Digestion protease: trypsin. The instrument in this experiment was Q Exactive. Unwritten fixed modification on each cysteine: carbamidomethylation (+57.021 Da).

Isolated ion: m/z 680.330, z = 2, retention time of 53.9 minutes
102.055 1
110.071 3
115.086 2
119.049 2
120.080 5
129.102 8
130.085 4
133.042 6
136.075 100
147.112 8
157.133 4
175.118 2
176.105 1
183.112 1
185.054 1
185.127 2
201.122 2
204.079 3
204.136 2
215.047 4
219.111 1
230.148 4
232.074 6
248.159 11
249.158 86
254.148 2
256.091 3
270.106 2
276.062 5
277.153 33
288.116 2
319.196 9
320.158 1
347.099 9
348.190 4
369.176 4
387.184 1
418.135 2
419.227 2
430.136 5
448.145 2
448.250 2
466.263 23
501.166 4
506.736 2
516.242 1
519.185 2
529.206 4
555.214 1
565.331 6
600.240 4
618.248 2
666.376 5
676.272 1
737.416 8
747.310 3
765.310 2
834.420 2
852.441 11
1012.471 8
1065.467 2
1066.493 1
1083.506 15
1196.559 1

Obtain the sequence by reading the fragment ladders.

Since the precursor at m/z 680.330 has charge 2+, its neutral mass is 1358.645 Da.

Stepping through the y ions from the C-terminus, beginning from water plus a proton (19.018):
y1 147.112: +128.094 = K
y2 248.159: +101.047 = T
y3 319.196: +71.037 = A
y4 466.263: +147.067 = F
y5 565.331: +99.068 = V
y6 666.376: +101.045 = T
y7 737.416: +71.040 = A
y8 852.441: +115.025 = D
y9 1012.471: +160.030 = C(+57.02)
y10 1083.506: +71.035 = A
The whole peptide (MH+) lies 276.15 above the last y ion, matching a gap that fits L/I + Y (order open)

b fragments, read from the N-terminus, starting with one proton (1.007):
b2 277.153: +276.146 = a gap that fits L/I + Y (order open)
b3 348.190: +71.037 = A

What the steps support is [gap 276.146]ACDATVFATK; they leave the rest open.

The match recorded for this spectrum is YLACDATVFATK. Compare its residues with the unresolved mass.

276.146: YL, 276.147 by calculation
Calculated mass 1358.654 Da; observed 1358.645 Da.

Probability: 99%
Explained peaks: 120.080 Imm-F; 129.102 y1-H2O; 130.085 y1-NH3; 133.042 Imm-C(cam); 136.075 Imm-Y; 147.112 y1; 157.133 int(LA-CO); 183.112 int(TV-H2O); 185.127 int(LA); 201.122 int(TV); 204.079 int(AC-CO); 219.111 int(FA); 230.148 y2-H2O; 232.074 int(AC); 248.159 y2; 249.158 a2; 270.106 int(DAT-H2O); 276.062 int(CD); 277.153 b2; 288.116 int(DAT); 319.196 y3; 320.158 int(FAT); 347.099 int(ACD); 348.190 b3; 387.184 int(DATV); 418.135 int(ACDA); 419.227 int(ATVF); 448.145 int(CDAT); 448.250 y4-H2O; 466.263 y4; 506.736 y9^2; 565.331 y5; 666.376 y6; 676.272 b6-H2O; 737.416 y7; 852.441 y8; 1012.471 y9; 1083.506 y10